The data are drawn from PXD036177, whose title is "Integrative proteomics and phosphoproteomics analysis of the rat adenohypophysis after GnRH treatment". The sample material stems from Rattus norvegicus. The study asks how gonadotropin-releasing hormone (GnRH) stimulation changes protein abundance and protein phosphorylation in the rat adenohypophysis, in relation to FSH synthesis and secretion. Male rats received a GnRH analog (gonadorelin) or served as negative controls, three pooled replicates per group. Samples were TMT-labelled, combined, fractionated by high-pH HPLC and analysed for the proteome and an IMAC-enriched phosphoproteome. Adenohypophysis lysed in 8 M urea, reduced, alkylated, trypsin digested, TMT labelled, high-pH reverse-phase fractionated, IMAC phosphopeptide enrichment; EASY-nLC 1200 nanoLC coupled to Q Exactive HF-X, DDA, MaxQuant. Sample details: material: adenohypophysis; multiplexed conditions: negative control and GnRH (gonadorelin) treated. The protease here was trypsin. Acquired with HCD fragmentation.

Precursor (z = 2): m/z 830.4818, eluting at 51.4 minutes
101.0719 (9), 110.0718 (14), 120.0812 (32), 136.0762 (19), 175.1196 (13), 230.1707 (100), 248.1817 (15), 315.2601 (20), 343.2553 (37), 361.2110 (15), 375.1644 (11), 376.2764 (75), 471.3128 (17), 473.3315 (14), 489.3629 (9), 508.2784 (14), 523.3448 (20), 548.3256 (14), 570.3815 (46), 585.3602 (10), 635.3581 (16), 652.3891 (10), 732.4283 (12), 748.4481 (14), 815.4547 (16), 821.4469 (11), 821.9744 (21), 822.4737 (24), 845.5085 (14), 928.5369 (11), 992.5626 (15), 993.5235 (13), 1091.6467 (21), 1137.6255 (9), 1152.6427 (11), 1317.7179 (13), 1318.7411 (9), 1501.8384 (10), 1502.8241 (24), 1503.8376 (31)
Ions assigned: y1 +K(+229.16) = 376.2764 | y2 +F = 523.3448 | y3 +E = 652.3891 | y4 +Y = 815.4547 | y5 +L = 928.5369 | y8 +QNF = 1317.7179 | b1 +(+229.16)-I = 343.2553 | b2 +Q = 471.3128 | b3 +N = 585.3602 | b4 +F = 732.4283 | b5 +L = 845.5085 | b7 +YE = 1137.6255 | y3-NH3 = 635.3581 | a1 = 315.2601 | prec-NH3++ = 821.9744 | imm Q = 101.0719 | imm F = 120.0812 | imm Y = 136.0762 | tag ion = 230.1707 | prec-NH3++ iso1 = 822.4737
Peptide: (+229.16)-IQNFLYEFK(+229.16), 99%
Formula: C75[13C]8H124N14[15N]2O19 | Calculated monoisotopic mass: 1658.9438 Da | Bond coverage: 8 of 8 | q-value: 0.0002 | Protein: RGD1565685 protein (Cxhxorf38, B1WBZ6) | Order not shown by the fragments: none